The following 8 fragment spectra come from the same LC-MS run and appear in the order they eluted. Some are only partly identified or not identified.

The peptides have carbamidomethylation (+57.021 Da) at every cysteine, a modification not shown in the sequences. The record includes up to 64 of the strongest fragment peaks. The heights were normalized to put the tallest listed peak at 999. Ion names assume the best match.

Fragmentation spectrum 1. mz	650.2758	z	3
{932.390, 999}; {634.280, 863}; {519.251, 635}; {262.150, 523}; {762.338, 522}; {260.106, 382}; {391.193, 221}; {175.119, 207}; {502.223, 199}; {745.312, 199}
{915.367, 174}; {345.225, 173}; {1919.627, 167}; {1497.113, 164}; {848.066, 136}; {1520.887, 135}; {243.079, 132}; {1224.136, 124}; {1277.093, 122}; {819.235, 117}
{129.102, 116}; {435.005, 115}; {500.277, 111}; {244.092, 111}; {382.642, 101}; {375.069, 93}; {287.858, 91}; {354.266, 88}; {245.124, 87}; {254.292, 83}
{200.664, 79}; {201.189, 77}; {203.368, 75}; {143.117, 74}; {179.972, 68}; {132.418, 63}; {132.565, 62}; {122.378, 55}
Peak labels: 175.119 y(1), 244.092 int QD, 245.124 y(2)-NH3, 262.150 y(2), 391.193 y(3), 502.223 y(4)-NH3, 519.251 y(4), 634.280 y(5), 745.312 y(6)-NH3, 762.338 y(6), 915.367 b(9)
Interpretation: [-17.0265]-QDTGGKETDGSQQDQESR [90%]
Cleavages seen: 7 of 17
Protein: Oligo(A)/oligo(T)-binding protein (DAT1, P13483)
Protein positions: 37-54
Species: Saccharomyces cerevisiae

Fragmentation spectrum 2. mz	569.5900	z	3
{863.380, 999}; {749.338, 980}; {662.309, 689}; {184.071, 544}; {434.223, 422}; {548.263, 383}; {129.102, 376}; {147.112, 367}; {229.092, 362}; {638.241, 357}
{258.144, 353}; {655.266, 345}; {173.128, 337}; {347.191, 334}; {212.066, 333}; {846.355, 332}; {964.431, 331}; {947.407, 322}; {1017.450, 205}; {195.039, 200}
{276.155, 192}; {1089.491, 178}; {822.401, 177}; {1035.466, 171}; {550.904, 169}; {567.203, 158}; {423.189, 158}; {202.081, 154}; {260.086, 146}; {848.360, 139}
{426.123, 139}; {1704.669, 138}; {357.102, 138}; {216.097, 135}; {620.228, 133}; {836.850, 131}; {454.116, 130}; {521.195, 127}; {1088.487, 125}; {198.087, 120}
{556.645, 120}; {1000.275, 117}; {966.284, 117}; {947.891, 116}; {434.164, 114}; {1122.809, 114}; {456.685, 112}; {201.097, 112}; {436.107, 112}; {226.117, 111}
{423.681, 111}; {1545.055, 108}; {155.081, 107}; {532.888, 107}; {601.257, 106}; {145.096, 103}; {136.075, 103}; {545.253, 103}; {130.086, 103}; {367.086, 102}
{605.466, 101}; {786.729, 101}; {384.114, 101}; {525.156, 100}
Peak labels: 129.102 y(1)-H2O, 130.086 y(1)-NH3, 147.112 y(1), 184.071 int NS-H2O, 198.087 int TN-H2O, 201.097 a(2), 202.081 int NS, 212.066 b(2)-NH3, 216.097 int TN, 229.092 b(2), 258.144 y(2)-H2O, 260.086 int GDS, 276.155 y(2), 347.191 y(3), 384.114 b(4)-NH3, 423.189 y(8)-H2O 2+, 423.681 y(8)-NH3 2+, 434.223 y(4), 548.263 y(5), 601.257 b(6), 655.266 b(7)-NH3, 662.309 y(6), 749.338 y(7), 846.355 y(8)-NH3, 863.380 y(8), 947.407 y(9)-NH3, 964.431 y(9), 1017.450 y(10)-H2O, 1035.466 y(10), 1088.487 y(11)-H2O
Interpretation: NNGDSLAATNSNNSAEK [99%]
Cleavages seen: 12 of 16
Protein: Uncharacterized protein YEL043W (YEL043W, P32618)
Protein positions: 488-504
Species: Saccharomyces cerevisiae

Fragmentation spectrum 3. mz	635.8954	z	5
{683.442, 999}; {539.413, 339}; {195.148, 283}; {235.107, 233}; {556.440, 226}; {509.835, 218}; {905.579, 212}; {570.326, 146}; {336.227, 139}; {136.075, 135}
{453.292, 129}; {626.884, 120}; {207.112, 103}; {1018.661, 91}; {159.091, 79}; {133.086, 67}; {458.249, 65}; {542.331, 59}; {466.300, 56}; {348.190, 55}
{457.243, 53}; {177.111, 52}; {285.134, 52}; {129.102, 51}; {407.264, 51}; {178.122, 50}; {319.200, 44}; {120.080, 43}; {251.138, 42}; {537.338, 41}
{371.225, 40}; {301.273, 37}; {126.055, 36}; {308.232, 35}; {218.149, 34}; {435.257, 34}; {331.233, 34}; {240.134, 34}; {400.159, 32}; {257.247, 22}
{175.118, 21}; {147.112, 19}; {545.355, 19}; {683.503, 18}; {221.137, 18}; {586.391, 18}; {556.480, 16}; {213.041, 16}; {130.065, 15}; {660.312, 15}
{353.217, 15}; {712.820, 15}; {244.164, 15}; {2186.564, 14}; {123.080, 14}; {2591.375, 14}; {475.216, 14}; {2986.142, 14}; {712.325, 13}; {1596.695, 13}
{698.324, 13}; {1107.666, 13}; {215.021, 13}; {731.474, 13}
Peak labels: nothing assigned
Interpretation: none found

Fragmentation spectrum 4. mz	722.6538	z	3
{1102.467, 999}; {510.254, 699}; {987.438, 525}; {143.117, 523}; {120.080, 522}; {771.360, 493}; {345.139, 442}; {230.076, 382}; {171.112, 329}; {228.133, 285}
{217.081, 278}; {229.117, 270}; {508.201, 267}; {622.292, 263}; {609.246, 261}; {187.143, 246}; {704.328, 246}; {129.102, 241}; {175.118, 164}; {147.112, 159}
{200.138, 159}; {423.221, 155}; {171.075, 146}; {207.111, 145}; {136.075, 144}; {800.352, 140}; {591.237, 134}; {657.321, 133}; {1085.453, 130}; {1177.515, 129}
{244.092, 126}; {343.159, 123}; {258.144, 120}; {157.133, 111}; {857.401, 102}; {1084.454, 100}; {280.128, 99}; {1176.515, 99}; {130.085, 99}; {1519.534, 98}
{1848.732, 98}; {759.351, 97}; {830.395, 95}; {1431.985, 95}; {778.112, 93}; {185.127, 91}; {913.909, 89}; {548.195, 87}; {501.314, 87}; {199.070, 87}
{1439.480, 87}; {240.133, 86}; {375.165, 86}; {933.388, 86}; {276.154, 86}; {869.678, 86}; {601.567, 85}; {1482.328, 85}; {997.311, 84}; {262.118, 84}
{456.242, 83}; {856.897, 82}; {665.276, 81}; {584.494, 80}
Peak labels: 120.080 immonium F, 129.102 y(1)-H2O, 130.085 y(1)-NH3, 136.075 immonium Y, 147.112 y(1), 199.070 b(2)-H2O, 200.138 int NI-CO, 217.081 b(2), 228.133 int NI, 229.117 int ID, 230.076 int DN, 244.092 int DQ, 258.144 y(2)-H2O, 262.118 int NF, 276.154 y(2), 343.159 int IDN, 345.139 b(3), 423.221 y(3), 456.242 int IDNI, 508.201 b(4), 510.254 y(4), 591.237 b(5)-H2O, 609.246 b(5), 657.321 y(5), 704.328 b(6)-H2O, 771.360 y(6), 933.388 b(8)-H2O, 987.438 y(8), 1084.454 y(9)-H2O, 1085.453 y(9)-H2O 13C, 1102.467 y(9)
Interpretation: TDQYTIDNIDSENFSFEK [99%]
Cleavages seen: 12 of 17
Protein: Nucleoporin POM152 (POM152, P39685)
Protein positions: 1087-1104
Species: Saccharomyces cerevisiae

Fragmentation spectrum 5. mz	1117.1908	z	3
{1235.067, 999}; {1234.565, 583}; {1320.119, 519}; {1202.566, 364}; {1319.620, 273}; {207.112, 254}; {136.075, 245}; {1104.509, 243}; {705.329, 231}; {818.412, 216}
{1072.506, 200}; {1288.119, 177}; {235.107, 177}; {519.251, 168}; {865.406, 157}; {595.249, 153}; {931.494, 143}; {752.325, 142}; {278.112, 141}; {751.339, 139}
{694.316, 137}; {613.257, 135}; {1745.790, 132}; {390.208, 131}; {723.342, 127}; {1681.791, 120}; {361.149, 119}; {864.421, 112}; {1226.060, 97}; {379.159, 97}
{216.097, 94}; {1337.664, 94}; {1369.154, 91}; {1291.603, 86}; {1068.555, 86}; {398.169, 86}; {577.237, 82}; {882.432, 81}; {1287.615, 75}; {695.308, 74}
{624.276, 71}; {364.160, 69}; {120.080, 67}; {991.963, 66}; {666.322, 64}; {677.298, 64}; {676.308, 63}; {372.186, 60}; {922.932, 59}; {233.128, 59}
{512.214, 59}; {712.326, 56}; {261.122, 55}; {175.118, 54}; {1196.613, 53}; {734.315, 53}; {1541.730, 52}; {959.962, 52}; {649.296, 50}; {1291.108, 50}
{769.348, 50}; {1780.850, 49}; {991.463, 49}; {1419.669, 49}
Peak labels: 120.080 immonium F, 136.075 immonium Y, 175.118 y(1), 207.112 a(2), 216.097 int NT, 233.128 int PY-CO, 235.107 b(2), 261.122 int PY, 278.112 int YN, 361.149 int YNT-H2O, 364.160 int PEH, 372.186 int NTVG, 379.159 int YNT, 390.208 y(3), 398.169 b(3), 512.214 b(4), 519.251 y(4), 595.249 b(5)-H2O, 613.257 b(5), 624.276 int PYPEH, 694.316 b(6)-H2O, 695.308 b(6)-NH3, 705.329 y(5), 712.326 b(6), 723.342 int PYPEHV, 751.339 b(7)-H2O, 752.325 b(7)-NH3, 769.348 b(7), 818.412 y(6), 864.421 b(8)-H2O, 865.406 b(8)-NH3, 882.432 b(8), 922.932 y(15) 2+, 931.494 y(7), 991.463 y(16) 2+, 991.963 y(16) 2+ 13C, 1068.555 y(8), 1072.506 y(18)-CH4SO 2+, 1104.509 y(18) 2+, 1196.613 y(9), 1202.566 y(20)-CH4SO 2+, 1226.060 y(20)-NH3 2+, 1234.565 y(20) 2+, 1235.067 y(20) 2+ 13C, 1287.615 y(22)-CH4SO 2+, 1288.119 y(22)-CH4SO 2+ 13C, 1291.108 y(21) 2+, 1291.603 y(21) 2+ 13C, 1319.620 y(22) 2+, 1320.119 y(22) 2+ 13C, 1369.154 y(23) 2+, 1419.669 y(24) 2+, 1541.730 y(12), 1681.791 y(14)-CH4SO, 1745.790 y(14), 1780.850 y(15)-CH4SO
Interpretation: SFYNTVGIPYPEHVGM[+15.9949]SEEQHLLWETNR [99%]
Cleavages seen: 20 of 27
Protein: Dolichyl-diphosphooligosaccharide--protein glycosyltransferase subunit 1 (OST1, P41543)
Protein positions: 135-162
Species: Saccharomyces cerevisiae

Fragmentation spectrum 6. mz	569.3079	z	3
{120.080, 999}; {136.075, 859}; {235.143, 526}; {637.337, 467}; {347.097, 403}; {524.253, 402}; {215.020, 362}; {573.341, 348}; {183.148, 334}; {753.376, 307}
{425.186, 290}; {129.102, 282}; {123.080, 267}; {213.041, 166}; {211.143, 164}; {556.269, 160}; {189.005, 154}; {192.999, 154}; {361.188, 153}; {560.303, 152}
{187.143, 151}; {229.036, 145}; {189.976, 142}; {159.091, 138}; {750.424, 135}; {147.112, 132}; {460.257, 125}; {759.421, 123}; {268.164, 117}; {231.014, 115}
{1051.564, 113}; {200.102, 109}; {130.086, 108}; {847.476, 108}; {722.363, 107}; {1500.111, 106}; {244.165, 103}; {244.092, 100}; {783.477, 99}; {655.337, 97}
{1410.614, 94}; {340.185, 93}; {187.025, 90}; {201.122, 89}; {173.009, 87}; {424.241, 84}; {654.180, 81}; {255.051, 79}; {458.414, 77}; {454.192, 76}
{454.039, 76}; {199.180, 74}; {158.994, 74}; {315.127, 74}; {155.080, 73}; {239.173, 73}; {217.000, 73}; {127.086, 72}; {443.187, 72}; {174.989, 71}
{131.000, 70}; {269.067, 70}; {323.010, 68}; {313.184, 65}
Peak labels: 120.080 immonium F, 129.102 y(1)-H2O, 130.086 y(1)-NH3, 147.112 y(1), 268.164 int GPI, 313.184 b(3), 361.188 y(3)-CH4SO, 424.241 y(7) 2+, 425.186 y(3), 443.187 int AQNE, 460.257 y(4)-CH4SO, 524.253 y(4), 556.269 b(5), 573.341 y(5)-CH4SO, 637.337 y(5), 655.337 b(6), 750.424 y(6), 783.477 y(7)-CH4SO, 847.476 y(7), 1051.564 y(9)
Interpretation: IAQNEVFGPILVMM[+15.9949]K [55%]; else IAQNEVFGPILVM[+15.9949]MK [45%]
Protein: Putative aldehyde dehydrogenase-like protein YHR039C (MSC7, P38694)
Protein positions: 490-504
Species: Saccharomyces cerevisiae

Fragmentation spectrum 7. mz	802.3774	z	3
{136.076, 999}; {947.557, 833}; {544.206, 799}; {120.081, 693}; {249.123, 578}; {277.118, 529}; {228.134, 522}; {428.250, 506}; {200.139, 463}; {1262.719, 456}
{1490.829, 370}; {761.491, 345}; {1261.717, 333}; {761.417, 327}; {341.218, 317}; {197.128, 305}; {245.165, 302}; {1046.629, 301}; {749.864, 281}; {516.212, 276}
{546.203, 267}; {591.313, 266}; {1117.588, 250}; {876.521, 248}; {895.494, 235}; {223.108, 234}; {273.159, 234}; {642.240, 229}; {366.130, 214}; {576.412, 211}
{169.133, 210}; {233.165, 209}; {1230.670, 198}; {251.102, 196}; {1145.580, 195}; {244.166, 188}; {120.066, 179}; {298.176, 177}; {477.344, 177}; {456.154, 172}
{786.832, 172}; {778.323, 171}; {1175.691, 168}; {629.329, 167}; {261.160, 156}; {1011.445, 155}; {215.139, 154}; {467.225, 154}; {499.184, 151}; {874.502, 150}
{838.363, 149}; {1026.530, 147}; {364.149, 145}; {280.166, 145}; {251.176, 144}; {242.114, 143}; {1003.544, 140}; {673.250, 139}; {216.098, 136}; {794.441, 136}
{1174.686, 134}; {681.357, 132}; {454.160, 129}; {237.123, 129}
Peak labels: 120.066 y(1), 120.081 immonium F, 136.076 immonium Y, 215.139 y(2)-H2O, 249.123 a(2), 277.118 b(2), 280.166 int PVT-H2O, 298.176 int PVT, 364.149 b(3), 366.130 int SYD, 467.225 int TIDH, 642.240 b(5), 681.357 y(6), 794.441 y(7), 838.363 b(7), 895.494 y(8), 1145.580 y(10)
Interpretation: FESYDPVTGTYSYTIDHPVLT [90%]
Cleavages seen: 9 of 20
Protein: Nucleoporin NUP100/NSP100 (NUP100, Q02629)
Protein positions: 939-959
Species: Saccharomyces cerevisiae

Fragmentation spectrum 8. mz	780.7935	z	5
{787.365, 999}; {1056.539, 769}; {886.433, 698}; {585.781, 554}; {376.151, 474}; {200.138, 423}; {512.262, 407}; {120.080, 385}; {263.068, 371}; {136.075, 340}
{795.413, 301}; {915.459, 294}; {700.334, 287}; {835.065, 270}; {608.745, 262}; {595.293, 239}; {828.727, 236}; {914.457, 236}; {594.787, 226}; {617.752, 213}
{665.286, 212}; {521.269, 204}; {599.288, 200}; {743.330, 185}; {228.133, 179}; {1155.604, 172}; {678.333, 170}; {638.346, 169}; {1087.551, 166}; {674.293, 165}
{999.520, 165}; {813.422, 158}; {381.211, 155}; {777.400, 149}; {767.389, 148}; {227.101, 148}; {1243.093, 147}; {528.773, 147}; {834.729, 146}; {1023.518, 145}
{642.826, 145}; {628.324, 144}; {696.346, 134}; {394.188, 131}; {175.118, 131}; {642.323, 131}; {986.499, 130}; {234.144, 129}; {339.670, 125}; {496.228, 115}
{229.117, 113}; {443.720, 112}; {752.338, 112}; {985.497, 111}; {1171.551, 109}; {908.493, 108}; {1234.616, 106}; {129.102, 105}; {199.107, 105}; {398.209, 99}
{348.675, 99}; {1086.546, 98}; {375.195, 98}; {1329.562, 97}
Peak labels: 120.080 immonium F, 136.075 immonium Y, 175.118 y(1), 199.107 int PE-CO, 227.101 int PE, 229.117 int LD, 348.675 b(6)-H2O 2+, 375.195 y(3), 394.188 y(7) 2+, 398.209 b(7)-H2O 2+, 443.720 y(8) 2+, 496.228 b(4)-H2O, 521.269 b(9) 2+, 528.773 y(10) 2+, 595.293 b(5)-H2O, 599.288 y(5), 696.346 b(6)-H2O, 700.334 y(6), 787.365 y(7), 795.413 b(7)-H2O, 813.422 b(7), 834.729 y(23) 3+, 835.065 y(23) 3+ 13C, 886.433 y(8), 908.493 b(8)-H2O, 999.520 y(9), 1023.518 b(9)-H2O, 1056.539 y(10), 1155.604 y(11)
Interpretation: QTHFVTVLDMLLPEGATDHYFTDLVGLVSTSHAER [90%]
Cleavages seen: 12 of 34
Protein: Dolichyl-diphosphooligosaccharide--protein glycosyltransferase subunit 1 (OST1, P41543)
Protein positions: 284-318
Species: Saccharomyces cerevisiae

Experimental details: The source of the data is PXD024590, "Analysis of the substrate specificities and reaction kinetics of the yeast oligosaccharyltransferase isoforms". Organism of origin: Saccharomyces cerevisiae. The study compares the two isoforms of the yeast oligosaccharyltransferase complex, containing either Ost3p or Ost6p, purified from engineered strains that express only one isoform. Mass spectrometry of the purified complexes measured glycosylation site occupancy (after EndoH treatment) and site-specific glycan profiles on the complex glycoproteins Stt3p, Wbp1p and Ost1p. Kinetic assays with synthetic peptides and lipid-linked oligosaccharides were done separately by UPLC. The sample: strain: BY4742 derivative; material: purified oligosaccharyltransferase complex; genotype: OST3 complex only (ost6 deletion, OST3 overexpression, OST4-1D4 tag); extract: tryptic peptides, EndoH deglycosylated. Enzyme used for proteolysis: trypsin. Run on Q Exactive, fragmented with HCD.